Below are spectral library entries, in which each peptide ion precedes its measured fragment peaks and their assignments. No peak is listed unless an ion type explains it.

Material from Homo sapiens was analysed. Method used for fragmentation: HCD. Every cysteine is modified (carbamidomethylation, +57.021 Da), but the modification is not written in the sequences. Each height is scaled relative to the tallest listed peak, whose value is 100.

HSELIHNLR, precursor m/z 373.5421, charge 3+
110.072 100 Imm-H
158.093 4 y1-NH3
175.120 28 y1
197.105 7 a2
207.089 9 b2-H2O
225.100 31 b2
270.157 29 y4 2+
288.205 12 y2
326.700 4 y5 2+
330.167 2 internal SEL
354.143 7 b3
365.197 6 internal IHN
385.222 14 y3-NH3
402.248 60 y3
407.210 3 b7-H2O 2+
467.228 9 b4
491.279 3 y8 2+
522.281 6 y4-NH3
539.308 62 y4
580.314 4 b5
652.393 11 y5
765.477 3 y6
894.520 3 y7
Certainty: high